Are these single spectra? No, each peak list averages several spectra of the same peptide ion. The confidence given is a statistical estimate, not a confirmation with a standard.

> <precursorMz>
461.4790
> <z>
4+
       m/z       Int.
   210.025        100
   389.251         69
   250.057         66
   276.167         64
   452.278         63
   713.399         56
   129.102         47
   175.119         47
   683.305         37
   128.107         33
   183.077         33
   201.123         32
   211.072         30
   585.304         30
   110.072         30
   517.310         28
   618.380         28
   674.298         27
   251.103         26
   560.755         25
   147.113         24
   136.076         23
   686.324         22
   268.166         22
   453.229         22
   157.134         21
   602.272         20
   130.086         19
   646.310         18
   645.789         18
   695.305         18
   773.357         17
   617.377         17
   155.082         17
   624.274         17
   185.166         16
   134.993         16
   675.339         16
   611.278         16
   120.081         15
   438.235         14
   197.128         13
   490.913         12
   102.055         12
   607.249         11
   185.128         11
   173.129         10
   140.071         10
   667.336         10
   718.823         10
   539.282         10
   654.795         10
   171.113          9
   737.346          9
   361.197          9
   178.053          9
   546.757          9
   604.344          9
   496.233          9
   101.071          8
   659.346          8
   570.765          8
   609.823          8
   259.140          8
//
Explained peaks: a1 102.055 | imm. H 110.072 | y1 175.119 | y2-NH3 259.140 | y2 276.167 | y3 389.251 | y13+++ 490.913 | b9-H2O++ 496.233 | y5 517.310 | b10-H2O++ 560.755 | y6 604.344 | b6-H2O 607.249 | y11++ 609.823 | b11-H2O++ 611.278 | b12-H2O++ 654.795 | y12++ 667.336 | b13-H2O++ 683.305 | b14-H2O++ 718.823
Possible peptides:
1) ETAAHDVREETSGALTR (very strong)
Modifications: none
Molecular formula: C74H123N25O30
Calculated mass: 1841.8868 Da
Explained intensity: 28%
Cleavages seen: 8 of 16

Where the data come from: The sample derives from Escherichia coli. MS/MS fragmentation: HCD.